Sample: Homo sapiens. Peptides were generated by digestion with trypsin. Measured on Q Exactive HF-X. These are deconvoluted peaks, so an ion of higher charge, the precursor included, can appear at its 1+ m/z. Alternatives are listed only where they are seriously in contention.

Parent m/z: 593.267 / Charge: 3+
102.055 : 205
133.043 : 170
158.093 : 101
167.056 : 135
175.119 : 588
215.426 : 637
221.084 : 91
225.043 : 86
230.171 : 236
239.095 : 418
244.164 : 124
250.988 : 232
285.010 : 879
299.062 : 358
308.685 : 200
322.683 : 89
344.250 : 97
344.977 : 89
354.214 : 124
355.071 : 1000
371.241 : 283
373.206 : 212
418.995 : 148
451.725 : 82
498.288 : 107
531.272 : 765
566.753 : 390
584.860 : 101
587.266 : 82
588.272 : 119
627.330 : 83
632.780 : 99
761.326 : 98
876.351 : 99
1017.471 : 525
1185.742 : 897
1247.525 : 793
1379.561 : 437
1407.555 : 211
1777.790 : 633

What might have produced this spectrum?
[TMT6plex]-REEEEDDDC[Carbamidomethyl]PVR
Posterior probability: 0.99

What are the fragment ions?
imm E 102.055 | imm C(cam) 133.043 | y1-17 158.093 | y1 175.119 | cleaved tag 230.171 | b3^2+ 322.683 | y3-17 354.214 | y3 371.241 | b5^2+ 451.725 | b2-17 498.288 | y4 531.272 | b7^2+ 566.753 | precursor-18^3+ 587.266 | b3-17 627.330 | y6 761.326 | y7 876.351 | b6 1017.471 | b8 1247.525 | a9 1379.561 | b9 1407.555 | precursor 1777.790

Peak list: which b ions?
b3, b5, b6, b7, b8 and b9.

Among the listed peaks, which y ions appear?
y1, y3, y4, y6 and y7.

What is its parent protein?
Coiled-coil domain-containing protein 117 (CCDC117, Q8IWD4), residues 73 to 84.